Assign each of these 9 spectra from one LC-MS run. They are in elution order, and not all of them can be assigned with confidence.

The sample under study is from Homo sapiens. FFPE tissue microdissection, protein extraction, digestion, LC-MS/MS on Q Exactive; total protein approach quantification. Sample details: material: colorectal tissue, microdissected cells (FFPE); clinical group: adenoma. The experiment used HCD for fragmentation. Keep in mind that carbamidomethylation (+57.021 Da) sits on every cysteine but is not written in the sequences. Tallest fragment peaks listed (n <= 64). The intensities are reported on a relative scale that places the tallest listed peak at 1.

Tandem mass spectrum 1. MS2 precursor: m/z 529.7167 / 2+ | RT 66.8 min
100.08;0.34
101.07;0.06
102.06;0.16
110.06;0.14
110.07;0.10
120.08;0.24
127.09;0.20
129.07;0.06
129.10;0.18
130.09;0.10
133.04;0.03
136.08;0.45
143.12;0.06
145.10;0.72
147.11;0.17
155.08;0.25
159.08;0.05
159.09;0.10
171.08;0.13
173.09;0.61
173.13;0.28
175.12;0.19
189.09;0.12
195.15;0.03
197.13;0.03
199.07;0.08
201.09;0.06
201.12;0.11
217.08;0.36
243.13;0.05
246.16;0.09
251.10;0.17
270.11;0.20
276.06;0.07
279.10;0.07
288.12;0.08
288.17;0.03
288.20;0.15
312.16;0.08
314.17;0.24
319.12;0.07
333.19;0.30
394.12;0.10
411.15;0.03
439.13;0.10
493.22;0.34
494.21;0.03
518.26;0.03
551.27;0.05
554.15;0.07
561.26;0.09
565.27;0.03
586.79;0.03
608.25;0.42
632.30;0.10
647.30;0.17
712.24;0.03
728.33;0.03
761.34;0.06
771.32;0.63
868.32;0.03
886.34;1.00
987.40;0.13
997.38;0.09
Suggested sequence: ATDYDCWK, probability 99%
Chemical formula: C46H63N11O16S | Cleavages seen: 6 of 7 | Organism: Homo sapiens | Neutral mass: 1057.419 Da
Labelled peaks:
y6: 886.34
a2: 145.10
y5: 771.32
b2: 173.09
imm(Y): 136.08
y4: 608.25
internal TD: 217.08
y3: 493.22
y2: 333.19
b2-H2O: 155.08
b3-H2O: 270.11
y1-H2O: 129.10
y1: 147.11
internal DY-CO: 251.10
internal TD-CO: 189.09
internal DYD: 394.12
y1-NH3: 130.09
internal YDC: 439.13
imm(W): 159.09
b3: 288.12
internal TD-H2O: 199.07
internal DC: 276.06
internal DYDC: 554.15
internal DY: 279.10
imm(C(cam)): 133.04

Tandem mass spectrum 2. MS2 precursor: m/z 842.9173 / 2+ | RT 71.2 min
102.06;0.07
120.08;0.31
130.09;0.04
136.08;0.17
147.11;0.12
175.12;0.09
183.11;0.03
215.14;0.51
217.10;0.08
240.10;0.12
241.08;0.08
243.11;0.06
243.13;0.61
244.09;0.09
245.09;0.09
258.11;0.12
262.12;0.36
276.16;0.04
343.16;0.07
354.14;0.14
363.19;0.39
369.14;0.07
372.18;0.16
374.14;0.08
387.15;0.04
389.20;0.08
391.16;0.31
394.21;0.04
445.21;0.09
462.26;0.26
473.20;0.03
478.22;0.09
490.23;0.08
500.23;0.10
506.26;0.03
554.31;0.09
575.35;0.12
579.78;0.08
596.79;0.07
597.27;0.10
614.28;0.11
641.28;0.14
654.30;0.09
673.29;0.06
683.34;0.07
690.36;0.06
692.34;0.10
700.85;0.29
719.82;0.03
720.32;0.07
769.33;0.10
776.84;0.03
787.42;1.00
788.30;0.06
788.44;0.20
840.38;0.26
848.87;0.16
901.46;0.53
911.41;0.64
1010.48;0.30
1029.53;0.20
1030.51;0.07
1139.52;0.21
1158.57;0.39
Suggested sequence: NK(ac)LEEQNPDIVSEK, probability 50% or (ac)-NKLEEQNPDIVSEK, probability 40%
Organism: Homo sapiens | Neutral mass: 1683.820 Da
Labelled peaks, taking the likeliest candidate:
y7: 787.42
y8: 901.46
y3: 363.19
y10: 1158.57
y12²⁺: 700.85
y4: 462.26
y9: 1029.53
y1: 147.11
y5: 575.35
internal LEEQ: 500.23
y12-NH3²⁺: 692.34
y10²⁺: 579.78
imm(E): 102.06
internal EEQ-H2O: 369.14
y6: 690.36
y1-NH3: 130.09
internal EEQ: 387.15
y7²⁺: 394.21
y2: 276.16
y9-H2O²⁺: 506.26

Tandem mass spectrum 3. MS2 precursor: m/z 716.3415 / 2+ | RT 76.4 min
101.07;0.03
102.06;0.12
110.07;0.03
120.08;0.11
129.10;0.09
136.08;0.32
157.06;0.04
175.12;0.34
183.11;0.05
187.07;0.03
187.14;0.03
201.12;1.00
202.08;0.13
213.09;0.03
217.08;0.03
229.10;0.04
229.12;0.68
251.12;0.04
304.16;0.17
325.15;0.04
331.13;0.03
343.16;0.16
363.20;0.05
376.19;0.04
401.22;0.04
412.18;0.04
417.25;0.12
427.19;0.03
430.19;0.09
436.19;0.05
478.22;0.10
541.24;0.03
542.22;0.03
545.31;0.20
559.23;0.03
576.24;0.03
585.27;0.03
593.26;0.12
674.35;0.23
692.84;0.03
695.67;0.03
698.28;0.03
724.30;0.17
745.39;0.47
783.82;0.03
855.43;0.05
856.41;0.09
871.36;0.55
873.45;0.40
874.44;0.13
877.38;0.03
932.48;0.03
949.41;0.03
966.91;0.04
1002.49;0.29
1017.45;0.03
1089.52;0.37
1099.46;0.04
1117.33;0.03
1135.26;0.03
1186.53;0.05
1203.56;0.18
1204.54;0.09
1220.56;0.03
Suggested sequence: DLNSEQAEQLER, probability 99%
Chemical formula: C57H94N18O25 | Cleavages seen: 10 of 11 | Organism: Homo sapiens | Neutral mass: 1430.668 Da
Labelled peaks:
a2: 201.12
b2: 229.12
y6: 745.39
y7: 873.45
y9: 1089.52
y1: 175.12
y8: 1002.49
y5: 674.35
y4: 545.31
y10: 1203.56
y2: 304.16
b3: 343.16
internal NS: 202.08
imm(E): 102.06
y3: 417.25
y7-NH3: 856.41
b4: 430.19
y7-H2O: 855.43
y10-NH3: 1186.53
b4-H2O: 412.18
b3-H2O: 325.15
b5: 559.23
internal SE: 217.08
imm(Q): 101.07
internal NSE: 331.13
b5-NH3: 542.22

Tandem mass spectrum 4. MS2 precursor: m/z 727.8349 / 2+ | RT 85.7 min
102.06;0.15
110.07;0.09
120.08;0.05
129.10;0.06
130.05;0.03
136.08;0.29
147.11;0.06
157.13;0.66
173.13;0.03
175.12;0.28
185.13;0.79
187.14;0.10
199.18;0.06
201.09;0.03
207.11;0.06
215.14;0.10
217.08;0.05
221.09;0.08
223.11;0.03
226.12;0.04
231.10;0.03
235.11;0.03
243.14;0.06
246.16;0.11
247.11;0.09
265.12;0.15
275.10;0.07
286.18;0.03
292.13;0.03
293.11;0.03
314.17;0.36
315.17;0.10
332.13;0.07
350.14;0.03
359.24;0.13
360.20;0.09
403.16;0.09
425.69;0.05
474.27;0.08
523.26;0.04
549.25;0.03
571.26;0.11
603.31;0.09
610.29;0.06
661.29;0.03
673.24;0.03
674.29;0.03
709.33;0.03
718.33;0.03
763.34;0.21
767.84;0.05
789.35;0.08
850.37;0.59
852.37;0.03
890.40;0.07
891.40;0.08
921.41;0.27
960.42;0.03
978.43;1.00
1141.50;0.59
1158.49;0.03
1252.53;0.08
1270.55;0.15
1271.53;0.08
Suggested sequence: ALEYGASCEDIAR, probability 99%
Chemical formula: C60H95N17O23S | Cleavages seen: 11 of 12 | Organism: Homo sapiens | Neutral mass: 1453.655 Da
Labelled peaks:
y9: 978.43
b2: 185.13
a2: 157.13
y10: 1141.50
y7: 850.37
b3: 314.17
imm(Y): 136.08
y1: 175.12
y8: 921.41
y6: 763.34
imm(E): 102.06
internal EY-CO: 265.12
y11: 1270.55
y3: 359.24
y2: 246.16
y10²⁺: 571.26
internal LE-CO: 215.14
y5: 603.31
y4: 474.27
y11-H2O: 1252.53
internal YG: 221.09
internal EYG-H2O: 332.13
internal EY-H2O: 275.10
internal LE: 243.14
y7²⁺: 425.69
internal EY: 293.11
internal YGA: 292.13
y9-H2O: 960.42
internal EYG: 350.14
a3: 286.18

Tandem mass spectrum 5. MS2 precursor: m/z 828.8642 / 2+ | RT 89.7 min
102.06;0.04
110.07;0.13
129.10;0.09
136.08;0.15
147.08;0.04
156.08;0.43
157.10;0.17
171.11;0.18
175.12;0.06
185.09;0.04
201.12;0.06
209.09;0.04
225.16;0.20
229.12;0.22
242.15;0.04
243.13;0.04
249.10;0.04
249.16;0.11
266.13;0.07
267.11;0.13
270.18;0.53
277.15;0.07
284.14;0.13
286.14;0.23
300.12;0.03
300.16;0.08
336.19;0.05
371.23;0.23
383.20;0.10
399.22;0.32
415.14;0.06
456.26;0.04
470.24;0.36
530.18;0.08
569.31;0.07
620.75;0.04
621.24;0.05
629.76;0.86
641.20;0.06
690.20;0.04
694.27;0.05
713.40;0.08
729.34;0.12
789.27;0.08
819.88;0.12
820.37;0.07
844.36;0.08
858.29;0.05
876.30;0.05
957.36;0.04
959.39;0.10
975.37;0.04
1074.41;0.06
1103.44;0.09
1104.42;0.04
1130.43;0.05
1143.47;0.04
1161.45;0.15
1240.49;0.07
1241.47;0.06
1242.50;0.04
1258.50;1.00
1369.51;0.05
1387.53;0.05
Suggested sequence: LGVEPSDDDCVSVQH, probability 99%
Chemical formula: C67H105N19O28S | Cleavages seen: 13 of 14 | Organism: Homo sapiens | Neutral mass: 1655.714 Da
Labelled peaks:
y11: 1258.50
y11²⁺: 629.76
b3: 270.18
y1: 156.08
y4: 470.24
b4: 399.22
internal GVE: 286.14
a4: 371.23
internal VE: 229.12
b2: 171.11
internal GV: 157.10
y10: 1161.45
y2: 284.14
y2-NH3: 267.11
imm(H): 110.07
y6: 729.34
y8: 959.39
y3: 383.20
internal GV-CO: 129.10
internal PSDDD: 530.18
y7: 844.36
y2-H2O: 266.13
y5: 569.31
y11-H2O: 1240.49
internal VE-CO: 201.12
y11-NH3: 1241.47
internal PSDD: 415.14
y9: 1074.41
y12²⁺: 694.27
y11-NH3²⁺: 621.24
y11-H2O²⁺: 620.75
internal PS: 185.09
imm(E): 102.06
internal PSD: 300.12

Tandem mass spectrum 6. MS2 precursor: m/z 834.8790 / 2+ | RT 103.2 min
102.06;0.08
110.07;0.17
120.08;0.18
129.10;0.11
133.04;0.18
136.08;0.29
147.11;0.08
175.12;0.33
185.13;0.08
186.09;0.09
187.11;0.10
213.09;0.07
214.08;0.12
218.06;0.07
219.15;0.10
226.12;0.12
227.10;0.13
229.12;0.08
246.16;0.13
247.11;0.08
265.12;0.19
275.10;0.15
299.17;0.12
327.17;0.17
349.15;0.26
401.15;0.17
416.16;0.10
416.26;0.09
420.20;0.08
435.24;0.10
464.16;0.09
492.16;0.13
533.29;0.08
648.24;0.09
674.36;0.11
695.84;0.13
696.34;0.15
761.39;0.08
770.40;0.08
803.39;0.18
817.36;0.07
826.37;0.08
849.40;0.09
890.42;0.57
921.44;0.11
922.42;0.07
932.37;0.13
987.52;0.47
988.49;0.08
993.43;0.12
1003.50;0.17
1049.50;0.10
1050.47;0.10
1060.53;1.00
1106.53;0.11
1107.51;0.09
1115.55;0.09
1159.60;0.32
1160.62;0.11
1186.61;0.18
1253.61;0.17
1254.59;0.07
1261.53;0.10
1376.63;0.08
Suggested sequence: EYGCVGLSEEEAVAR, probability 90%
Chemical formula: C69H109N19O27S | Cleavages seen: 8 of 14 | Organism: Homo sapiens | Neutral mass: 1667.743 Da
Labelled peaks:
y10: 1060.53
y8: 890.42
y1: 175.12
y11: 1159.60
imm(Y): 136.08
a2: 265.12
imm(C(cam)): 133.04
y7: 803.39
y9: 1003.50
b2-H2O: 275.10
y2: 246.16
b4-H2O: 492.16
y4: 416.26
b6-H2O: 648.24
precursor-NH3²⁺: 826.37
a1: 102.06
internal GC: 218.06

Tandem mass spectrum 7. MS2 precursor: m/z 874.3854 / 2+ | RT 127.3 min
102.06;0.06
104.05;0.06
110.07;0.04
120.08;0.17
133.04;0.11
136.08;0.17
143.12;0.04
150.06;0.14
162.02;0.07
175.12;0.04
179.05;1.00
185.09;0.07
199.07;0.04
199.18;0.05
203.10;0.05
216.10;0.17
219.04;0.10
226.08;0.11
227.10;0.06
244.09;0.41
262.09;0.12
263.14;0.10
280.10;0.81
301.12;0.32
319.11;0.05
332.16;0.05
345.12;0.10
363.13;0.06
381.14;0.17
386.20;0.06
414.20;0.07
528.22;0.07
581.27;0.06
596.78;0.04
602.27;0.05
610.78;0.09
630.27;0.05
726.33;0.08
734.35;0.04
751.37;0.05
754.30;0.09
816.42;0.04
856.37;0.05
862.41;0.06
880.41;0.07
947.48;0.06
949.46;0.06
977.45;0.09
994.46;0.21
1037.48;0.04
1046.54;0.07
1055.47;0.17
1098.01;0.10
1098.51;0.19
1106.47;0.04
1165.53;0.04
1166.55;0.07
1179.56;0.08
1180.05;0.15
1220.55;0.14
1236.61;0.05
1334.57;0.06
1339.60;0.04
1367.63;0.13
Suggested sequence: NEGIDLTHNPEFTTC, probability 99%
Chemical formula: C73H110N20O28S | Cleavages seen: 9 of 14 | Organism: Homo sapiens | Neutral mass: 1746.756 Da
Labelled peaks:
y1: 179.05
y2: 280.10
b2: 244.09
b3: 301.12
b9: 994.46
y3: 381.14
imm(F): 120.08
a2: 216.10
b11: 1220.55
b12: 1367.63
y2-H2O: 262.09
b2-H2O: 226.08
imm(C(cam)): 133.04
y6: 754.30
b11²⁺: 610.78
b7-NH3: 726.33
y4: 528.22
internal TT-H2O: 185.09
b8: 880.41
b4: 414.20
internal PE: 227.10
a4: 386.20
y3-H2O: 363.13
b8-H2O: 862.41
imm(E): 102.06
y11: 1334.57
b11-NH3²⁺: 602.27
internal TT: 203.10
imm(H): 110.07

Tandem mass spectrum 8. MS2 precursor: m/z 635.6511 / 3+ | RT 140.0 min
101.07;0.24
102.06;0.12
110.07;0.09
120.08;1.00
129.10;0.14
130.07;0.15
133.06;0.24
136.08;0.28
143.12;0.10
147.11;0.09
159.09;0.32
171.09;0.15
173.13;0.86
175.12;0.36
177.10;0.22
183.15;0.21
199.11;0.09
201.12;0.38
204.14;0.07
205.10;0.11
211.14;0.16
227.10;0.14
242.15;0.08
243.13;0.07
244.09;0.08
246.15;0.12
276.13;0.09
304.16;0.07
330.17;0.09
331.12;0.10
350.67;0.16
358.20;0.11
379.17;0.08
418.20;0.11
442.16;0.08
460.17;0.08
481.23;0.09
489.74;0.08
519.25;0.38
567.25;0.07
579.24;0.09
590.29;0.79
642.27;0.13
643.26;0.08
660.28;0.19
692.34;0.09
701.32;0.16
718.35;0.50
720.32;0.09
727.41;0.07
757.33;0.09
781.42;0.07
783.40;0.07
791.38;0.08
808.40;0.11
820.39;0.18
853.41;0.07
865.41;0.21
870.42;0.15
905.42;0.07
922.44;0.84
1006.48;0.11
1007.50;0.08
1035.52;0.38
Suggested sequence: SLETNDPILGFQATNER, probability 99%
Chemical formula: C81H129N23O30 | Cleavages seen: 13 of 16 | Organism: Homo sapiens | Neutral mass: 1903.931 Da
Labelled peaks:
imm(F): 120.08
a2: 173.13
y8: 922.44
y5: 590.29
y6: 718.35
b2: 201.12
y4: 519.25
y9: 1035.52
y1: 175.12
imm(Q): 101.07
internal GF-CO: 177.10
y7: 865.41
internal PI-CO: 183.15
b6: 660.28
internal PI: 211.14
y6-NH3: 701.32
y6-H2O²⁺: 350.67
b8: 870.42
b6-H2O: 642.27
imm(E): 102.06
y3: 418.20
internal GF: 205.10
internal TND: 331.12
b7: 757.33
internal FQ: 276.13
b3: 330.17
internal ETND: 460.17
internal NE: 244.09
b6-NH3: 643.26
internal LE: 243.13
y2: 304.16
y8-NH3: 905.42

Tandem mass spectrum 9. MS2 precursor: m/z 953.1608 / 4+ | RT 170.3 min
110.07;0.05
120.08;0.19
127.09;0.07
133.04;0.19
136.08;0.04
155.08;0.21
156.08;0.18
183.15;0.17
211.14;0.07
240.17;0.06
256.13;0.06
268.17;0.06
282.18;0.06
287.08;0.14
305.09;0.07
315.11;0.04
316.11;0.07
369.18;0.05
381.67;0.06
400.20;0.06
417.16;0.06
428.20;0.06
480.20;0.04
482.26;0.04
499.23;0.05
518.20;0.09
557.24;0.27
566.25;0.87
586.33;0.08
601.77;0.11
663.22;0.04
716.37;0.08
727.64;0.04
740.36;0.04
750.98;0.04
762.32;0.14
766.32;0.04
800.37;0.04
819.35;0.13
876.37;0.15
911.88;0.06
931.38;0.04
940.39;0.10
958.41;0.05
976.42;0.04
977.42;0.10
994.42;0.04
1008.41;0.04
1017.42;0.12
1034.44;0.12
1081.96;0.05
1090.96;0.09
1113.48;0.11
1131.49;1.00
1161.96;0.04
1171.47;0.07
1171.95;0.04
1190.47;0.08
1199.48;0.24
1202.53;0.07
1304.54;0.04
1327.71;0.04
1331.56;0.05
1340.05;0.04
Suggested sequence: GSCPTCPEDRLEQYEGPGFCGPLAPGTGGPFTTCH, probability 99%
Chemical formula: C161H237N45O55S4 | Cleavages seen: 18 of 34 | Organism: Homo sapiens | Neutral mass: 3808.614 Da
Labelled peaks:
y11: 1131.49
y11²⁺: 566.25
y11-H2O²⁺: 557.24
b21²⁺: 1199.48
internal GP: 155.08
imm(F): 120.08
imm(C(cam)): 133.04
y1: 156.08
internal PL-CO: 183.15
y8: 876.37
y6: 762.32
b3-H2O: 287.08
y7: 819.35
b18²⁺: 1017.42
y10: 1034.44
y12²⁺: 601.77
y11-H2O: 1113.48
b16²⁺: 940.39
y9: 977.42
b19²⁺: 1090.96
y4: 518.20
b21-H2O²⁺: 1190.47
internal GP-CO: 127.09
y2: 316.11
b3: 305.09
y12: 1202.53
internal PL: 211.14
internal GPL: 268.17
internal PGT: 256.13
internal PLA: 282.18
b15²⁺: 911.88
y3: 417.16
y6²⁺: 381.67
internal CGPL: 428.20
b24-NH3²⁺: 1331.56
imm(H): 110.07
b19-H2O²⁺: 1081.96
b18-H2O²⁺: 1008.41
internal PEDRLE: 740.36
b16-H2O²⁺: 931.38
b6: 663.22
b23²⁺: 1304.54
imm(Y): 136.08
y9-H2O²⁺: 480.20
internal CGP: 315.11
b20-H2O²⁺: 1161.96